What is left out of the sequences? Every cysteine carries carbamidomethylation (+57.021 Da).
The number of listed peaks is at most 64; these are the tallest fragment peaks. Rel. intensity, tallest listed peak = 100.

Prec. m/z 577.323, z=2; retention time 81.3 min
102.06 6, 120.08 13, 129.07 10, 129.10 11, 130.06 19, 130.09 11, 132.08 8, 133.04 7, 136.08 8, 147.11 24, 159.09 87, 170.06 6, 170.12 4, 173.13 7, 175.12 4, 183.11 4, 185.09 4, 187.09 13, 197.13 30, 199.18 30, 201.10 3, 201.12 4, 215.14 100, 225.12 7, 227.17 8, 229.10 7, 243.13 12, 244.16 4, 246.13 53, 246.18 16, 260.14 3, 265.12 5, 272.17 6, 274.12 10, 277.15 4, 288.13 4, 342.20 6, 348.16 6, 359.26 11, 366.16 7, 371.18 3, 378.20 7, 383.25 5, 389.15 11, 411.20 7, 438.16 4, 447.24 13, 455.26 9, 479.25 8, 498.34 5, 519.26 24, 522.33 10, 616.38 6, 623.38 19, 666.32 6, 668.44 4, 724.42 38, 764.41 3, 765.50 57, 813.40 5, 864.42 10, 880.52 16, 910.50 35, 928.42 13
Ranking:
1) CIDPGLLLPR, probability 0.90
Modified residues: only the fixed ones | Chemical formula: C51H88N14O14S | Calculated mass: 1152.6325 Da | Cleavages seen: 6 of 9 | Protein: Pyruvate kinase (AXG93_3833s1110, A0A176VLF3) | Position in protein: 287-296 | Organism: Marchantia polymorpha | Precursor neutral mass: 1152.631 Da
Peak identities:
102.06 6 none, 120.08 13 none, 129.07 10 none, 129.10 11 none, 130.06 19 none, 130.09 11 none, 132.08 8 none, 133.04 7 a1, 136.08 8 none, 147.11 24 none, 159.09 87 none, 170.06 6 none, 170.12 4 none, 173.13 7 none, 175.12 4 y1, 183.11 4 none, 185.09 4 none, 187.09 13 none, 197.13 30 none, 199.18 30 none, 201.10 3 none, 201.12 4 none, 215.14 100 none, 225.12 7 none, 227.17 8 none, 229.10 7 none, 243.13 12 none, 244.16 4 none, 246.13 53 a2, 246.18 16 none, 260.14 3 none, 265.12 5 none, 272.17 6 y2, 274.12 10 b2, 277.15 4 none, 288.13 4 none, 342.20 6 none, 348.16 6 none, 359.26 11 none, 366.16 7 none, 371.18 3 none, 378.20 7 none, 383.25 5 y7²⁺, 389.15 11 b3, 411.20 7 none, 438.16 4 none, 447.24 13 none, 455.26 9 none, 479.25 8 none, 498.34 5 y4, 519.26 24 none, 522.33 10 none, 616.38 6 none, 623.38 19 none, 666.32 6 none, 668.44 4 y6, 724.42 38 none, 764.41 3 none, 765.50 57 y7, 813.40 5 none, 864.42 10 none, 880.52 16 y8, 910.50 35 none, 928.42 13 none
Looks chimeric with: EIWTTYLVK (2+), giving 147.11: y1; 243.13: b2; 246.18: y2; 359.26: y3; 522.33: y4; 623.38: y5; 724.42: y6; 910.50: y7

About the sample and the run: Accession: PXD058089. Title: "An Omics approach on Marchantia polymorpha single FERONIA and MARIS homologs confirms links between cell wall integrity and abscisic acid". Sample organism: Marchantia polymorpha. Recorded for this sample: run type: fraction series; material: thallus with rhizoids; pooled conditions: Tak-1, Tak-2, Mpfer-1, Mpmri-1; extract: strong cation exchange fractionation; fraction: SCX fraction 8. Digested with trypsin. Precursors were fragmented using HCD; instrument: Q Exactive Plus.